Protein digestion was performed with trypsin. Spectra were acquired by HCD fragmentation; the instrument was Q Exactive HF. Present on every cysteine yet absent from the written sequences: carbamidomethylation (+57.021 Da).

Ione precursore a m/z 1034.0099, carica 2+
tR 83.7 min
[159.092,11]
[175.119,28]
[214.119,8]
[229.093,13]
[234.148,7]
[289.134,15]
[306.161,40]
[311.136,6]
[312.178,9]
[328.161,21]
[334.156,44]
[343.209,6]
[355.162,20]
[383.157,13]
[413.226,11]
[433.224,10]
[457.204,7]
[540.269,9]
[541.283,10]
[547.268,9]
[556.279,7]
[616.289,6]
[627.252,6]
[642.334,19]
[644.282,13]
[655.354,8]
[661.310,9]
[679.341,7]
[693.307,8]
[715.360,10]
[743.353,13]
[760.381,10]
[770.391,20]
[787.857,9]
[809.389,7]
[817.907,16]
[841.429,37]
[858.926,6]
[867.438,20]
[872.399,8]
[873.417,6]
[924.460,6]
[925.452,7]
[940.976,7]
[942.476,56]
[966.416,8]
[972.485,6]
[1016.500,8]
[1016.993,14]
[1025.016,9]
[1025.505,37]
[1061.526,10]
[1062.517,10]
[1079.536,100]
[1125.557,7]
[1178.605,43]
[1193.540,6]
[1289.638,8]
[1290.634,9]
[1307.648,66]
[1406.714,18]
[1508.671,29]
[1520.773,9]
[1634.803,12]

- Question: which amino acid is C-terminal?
  It is arginine (R).

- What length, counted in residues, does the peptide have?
  It contains 17 residues.

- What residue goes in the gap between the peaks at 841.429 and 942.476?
  The gap amounts to 101.047; the matching residue is threonine (T) at residue mass 101.048.

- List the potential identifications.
  WFVNNVEVHTAQTQTHR
Chance of being right: 99%

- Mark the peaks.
  159.09 is immonium W | 175.12 is y1 | 214.12 is int VN | 229.09 is int NN | 306.16 is a2 | 312.18 is y2 | 328.16 is int VNN | 334.16 is b2 | 413.23 is y3 | 433.22 is b3 | 457.20 is int NNVE | 540.27 is y9++ | 541.28 is y4 | 547.27 is b4 | 642.33 is y5 | 644.28 is b5-NH3 | 661.31 is b5 | 743.35 is b6-NH3 | 760.38 is b6 | 770.39 is y6 | 809.39 is y14-NH3++ | 817.91 is y14++ | 841.43 is y7 | 858.93 is y15-NH3++ | 867.44 is y15++ | 872.40 is b7-NH3 | 924.46 is y8-H2O | 925.45 is y8-NH3 | 940.98 is y16++ | 942.48 is y8 | 1025.02 is prec-H2O++ | 1025.51 is prec-NH3++ | 1061.53 is y9-H2O | 1062.52 is y9-NH3 | 1079.54 is y9 | 1125.56 is b9 | 1178.61 is y10 | 1289.64 is y11-H2O | 1290.63 is y11-H2O isotope | 1307.65 is y11 | 1406.71 is y12 | 1634.80 is y14

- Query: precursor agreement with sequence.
  The computed m/z is 1034.0114; the error is therefore -1.4 ppm.

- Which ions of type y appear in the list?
  y1, y2, y3, y4, y5, y6, y7, y8, y9, y10, y11, y12, y14, y15 and y16.

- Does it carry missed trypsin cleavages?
  None.

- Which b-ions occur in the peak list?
  b2, b3, b4, b5, b6 and b9.